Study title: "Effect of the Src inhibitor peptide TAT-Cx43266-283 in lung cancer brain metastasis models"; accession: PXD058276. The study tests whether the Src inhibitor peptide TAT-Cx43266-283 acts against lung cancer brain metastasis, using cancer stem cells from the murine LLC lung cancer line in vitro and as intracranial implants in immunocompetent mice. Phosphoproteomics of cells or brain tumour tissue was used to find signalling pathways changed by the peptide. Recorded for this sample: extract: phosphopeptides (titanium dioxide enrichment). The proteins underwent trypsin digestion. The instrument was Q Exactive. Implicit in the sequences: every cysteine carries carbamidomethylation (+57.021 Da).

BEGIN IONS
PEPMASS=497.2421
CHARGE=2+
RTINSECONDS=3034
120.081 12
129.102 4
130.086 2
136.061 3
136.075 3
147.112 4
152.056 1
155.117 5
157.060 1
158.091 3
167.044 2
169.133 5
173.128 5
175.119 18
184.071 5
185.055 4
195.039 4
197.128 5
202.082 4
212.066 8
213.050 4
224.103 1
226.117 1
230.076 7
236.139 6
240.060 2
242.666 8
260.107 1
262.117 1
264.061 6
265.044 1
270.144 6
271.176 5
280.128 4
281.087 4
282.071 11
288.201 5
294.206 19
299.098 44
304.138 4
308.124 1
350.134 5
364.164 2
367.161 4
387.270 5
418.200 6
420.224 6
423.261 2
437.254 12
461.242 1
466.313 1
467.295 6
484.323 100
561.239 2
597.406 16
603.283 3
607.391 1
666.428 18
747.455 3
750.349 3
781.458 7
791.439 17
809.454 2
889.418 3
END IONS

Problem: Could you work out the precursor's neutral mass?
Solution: From (m/z − 1.00728) × 2 we get 992.470 Da.

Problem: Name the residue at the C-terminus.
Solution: R, that is, arginine.

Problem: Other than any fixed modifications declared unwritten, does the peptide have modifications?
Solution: Yes, this peptide carries phosphorylation on S3.

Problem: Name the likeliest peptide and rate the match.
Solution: NDS(ph)IPVLR
Reliability: 0.99
Alternative assignments: none in contention

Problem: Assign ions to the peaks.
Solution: y1-NH3 (158.091) | internal PV-CO (169.133) | y1 (175.119) | internal PV (197.128) | a2 (202.082) | b2-H2O (212.066) | b2-NH3 (213.050) | b2 (230.076) | y4^2+ (242.666) | y2-NH3 (271.176) | internal S(ph)I (281.087) | y2 (288.201) | b3-H3PO4 (299.098) | y3 (387.270) | y4-H2O (466.313) | y4-NH3 (467.295) | y4 (484.323) | y5 (597.406) | y6-H3PO4 (666.428) | y7-H3PO4 (781.458)

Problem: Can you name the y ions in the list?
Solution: y1, y2, y3, y4 and y5.

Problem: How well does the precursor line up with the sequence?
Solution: The computed m/z is 497.2419; the error is therefore +0.4 ppm.

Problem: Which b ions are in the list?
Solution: b2.